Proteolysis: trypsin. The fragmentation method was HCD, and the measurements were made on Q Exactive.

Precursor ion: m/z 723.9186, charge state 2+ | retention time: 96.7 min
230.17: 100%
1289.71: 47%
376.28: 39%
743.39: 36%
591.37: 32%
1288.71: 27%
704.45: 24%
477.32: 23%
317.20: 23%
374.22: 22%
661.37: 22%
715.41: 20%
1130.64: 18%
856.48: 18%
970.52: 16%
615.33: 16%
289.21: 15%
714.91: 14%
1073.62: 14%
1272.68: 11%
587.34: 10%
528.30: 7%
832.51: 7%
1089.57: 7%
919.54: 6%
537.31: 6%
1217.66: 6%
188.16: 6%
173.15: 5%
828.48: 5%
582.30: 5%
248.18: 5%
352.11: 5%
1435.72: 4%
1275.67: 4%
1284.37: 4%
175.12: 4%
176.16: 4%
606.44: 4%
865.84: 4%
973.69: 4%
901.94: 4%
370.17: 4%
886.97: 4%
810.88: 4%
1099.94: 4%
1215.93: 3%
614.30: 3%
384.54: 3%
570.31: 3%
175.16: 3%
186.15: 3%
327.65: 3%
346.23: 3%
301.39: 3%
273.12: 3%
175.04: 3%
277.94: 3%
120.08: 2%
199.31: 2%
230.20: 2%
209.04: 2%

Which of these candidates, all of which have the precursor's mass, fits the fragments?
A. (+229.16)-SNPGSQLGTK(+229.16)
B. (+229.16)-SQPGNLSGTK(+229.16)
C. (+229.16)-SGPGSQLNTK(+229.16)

C fits best.

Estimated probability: 0.99
Marked peaks: 230.17 [whole tag] | 289.21 [a(1)+] | 317.20 [b(1)+] | 346.23 [a(2)+] | 370.17 [internal-PGSQ] | 374.22 [b(2)+] | 376.28 [y(1)+] | 477.32 [y(2)+] | 528.30 [b(4)+] | 537.31 [y(8)++] | 587.34 [a(5)+] | 591.37 [y(3)+] | 615.33 [b(5)+] | 704.45 [y(4)+] | 714.91 [p-H2O++] | 715.41 [p-NH3++] | 743.39 [b(6)+] | 828.48 [a(7)+] | 832.51 [y(5)+] | 856.48 [b(7)+] | 919.54 [y(6)+] | 970.52 [b(8)+] | 1073.62 [y(8)+] | 1130.64 [y(9)+]